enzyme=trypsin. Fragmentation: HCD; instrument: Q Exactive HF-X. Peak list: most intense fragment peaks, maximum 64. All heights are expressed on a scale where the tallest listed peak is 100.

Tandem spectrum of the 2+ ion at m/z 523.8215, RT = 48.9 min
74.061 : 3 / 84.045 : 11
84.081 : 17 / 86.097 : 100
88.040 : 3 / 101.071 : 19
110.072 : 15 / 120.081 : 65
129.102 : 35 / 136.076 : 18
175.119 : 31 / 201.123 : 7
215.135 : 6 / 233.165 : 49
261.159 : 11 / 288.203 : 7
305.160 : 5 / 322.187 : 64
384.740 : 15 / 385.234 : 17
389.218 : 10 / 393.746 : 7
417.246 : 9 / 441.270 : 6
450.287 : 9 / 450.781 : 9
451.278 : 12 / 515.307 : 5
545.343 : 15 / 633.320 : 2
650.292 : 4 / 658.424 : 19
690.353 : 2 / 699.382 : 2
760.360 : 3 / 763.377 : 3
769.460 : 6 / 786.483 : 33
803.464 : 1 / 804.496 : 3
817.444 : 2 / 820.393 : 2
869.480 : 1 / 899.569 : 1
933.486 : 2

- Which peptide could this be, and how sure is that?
  FIQLKLER (0.99)

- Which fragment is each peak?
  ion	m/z
y1	175.119
y3	417.246
y4	545.343
y5	658.424
y6	786.483
y6(2+)	393.746
y7	899.569
y7(2+)	450.287
b2	261.159
b3	389.218
y6-17	769.460
y6-18(2+)	384.740
y6-17(2+)	385.234
a2	233.165
parent-17(2+)	515.307
immonium E-18	84.045
immonium K-17	84.081
immonium L/I	86.097
immonium Q	101.071
immonium F	120.081

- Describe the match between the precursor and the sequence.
  Computed m/z 523.8215, giving 0.0 ppm error.

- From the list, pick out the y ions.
  y1, y3, y4, y5, y6 and y7.